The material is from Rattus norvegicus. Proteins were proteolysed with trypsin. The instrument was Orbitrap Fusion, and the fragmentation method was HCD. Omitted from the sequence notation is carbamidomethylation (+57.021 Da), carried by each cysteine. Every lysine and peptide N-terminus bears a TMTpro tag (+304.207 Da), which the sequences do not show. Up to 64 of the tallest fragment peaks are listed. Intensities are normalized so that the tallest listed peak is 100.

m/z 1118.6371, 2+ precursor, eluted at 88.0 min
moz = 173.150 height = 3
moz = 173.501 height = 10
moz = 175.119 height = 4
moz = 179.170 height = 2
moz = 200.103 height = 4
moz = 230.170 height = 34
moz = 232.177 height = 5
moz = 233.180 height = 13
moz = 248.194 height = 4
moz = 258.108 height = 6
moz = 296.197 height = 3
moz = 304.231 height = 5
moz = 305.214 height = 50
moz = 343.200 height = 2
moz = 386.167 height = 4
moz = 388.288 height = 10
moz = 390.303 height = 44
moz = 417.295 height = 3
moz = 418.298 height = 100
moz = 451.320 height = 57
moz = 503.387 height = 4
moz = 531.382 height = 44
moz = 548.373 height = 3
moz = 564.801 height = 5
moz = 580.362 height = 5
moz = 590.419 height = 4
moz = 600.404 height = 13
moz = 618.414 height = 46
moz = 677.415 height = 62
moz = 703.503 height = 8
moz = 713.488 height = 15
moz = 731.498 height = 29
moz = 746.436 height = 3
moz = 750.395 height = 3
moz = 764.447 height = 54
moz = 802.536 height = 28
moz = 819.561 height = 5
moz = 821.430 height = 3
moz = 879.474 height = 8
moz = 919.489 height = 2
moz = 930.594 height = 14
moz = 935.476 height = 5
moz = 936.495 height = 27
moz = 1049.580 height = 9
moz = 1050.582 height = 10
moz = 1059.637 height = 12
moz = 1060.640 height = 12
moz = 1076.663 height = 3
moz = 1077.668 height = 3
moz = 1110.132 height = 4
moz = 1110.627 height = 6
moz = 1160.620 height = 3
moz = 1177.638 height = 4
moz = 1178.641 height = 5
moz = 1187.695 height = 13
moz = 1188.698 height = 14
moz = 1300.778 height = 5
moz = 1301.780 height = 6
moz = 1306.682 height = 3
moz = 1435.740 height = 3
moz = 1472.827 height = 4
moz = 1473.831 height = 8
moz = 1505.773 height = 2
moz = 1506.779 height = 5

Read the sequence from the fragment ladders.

Precursor at m/z 1118.6371 and 2+, hence neutral mass 2235.260 Da.

y series | from C-terminus | start H2O + H+ (19.018):
y1 451.320: +432.302 = K(+304.21)
y2 580.362: +129.042 = E
y3 677.415: +97.053 = P
y4 764.447: +87.032 = S
y5 879.474: +115.027 = D
y6 936.495: +57.021 = G
y7 1049.580: +113.085 = L/I
y8 1177.638: +128.058 = Q
y9 1306.682: +129.044 = E
y11 1505.773: +199.091 = tentatively A + Q, order unknown
End of the y ladder to MH+: 730.49 = an unresolved gap

b ladder from the N-terminus, baseline proton = 1.007:
b1 418.298: +417.291 = L/I with the terminal +304.21
b2 531.382: +113.084 = L/I
b3 618.414: +87.032 = S
b4 731.498: +113.084 = L/I
b5 802.536: +71.038 = A
b6 930.594: +128.058 = Q
b7 1059.637: +129.043 = E
b8 1187.695: +128.058 = Q
b9 1300.778: +113.083 = L/I
b11 1472.827: +172.049 = tentatively D + G, order unknown

The match is ILSLAQEQIGDSPEK (calculated mass 2235.261 Da). Telling L from I takes more than these masses.

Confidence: confident, 99%
Peak annotations: 200.103 = AQ internal, 258.108 = QE internal, 305.214 = whole tag, 386.167 = QEQ internal, 390.303 = a1, 418.298 = b1, 451.320 = y1, 503.387 = a2, 531.382 = b2, 580.362 = y2, 590.419 = a3, 600.404 = b3-H2O, 618.414 = b3, 677.415 = y3, 703.503 = a4, 713.488 = b4-H2O, 731.498 = b4, 746.436 = y4-H2O, 764.447 = y4, 802.536 = b5, 879.474 = y5, 930.594 = b6, 936.495 = y6, 1049.580 = y7, 1050.582 = y7 iso1, 1059.637 = b7, 1060.640 = b7 iso1, 1110.132 = precursor-NH3++, 1110.627 = precursor-NH3++ iso1, 1160.620 = y8-NH3, 1177.638 = y8, 1178.641 = y8 iso1, 1187.695 = b8, 1188.698 = b8 iso1, 1300.778 = b9, 1301.780 = b9 iso1, 1306.682 = y9, 1472.827 = b11, 1505.773 = y11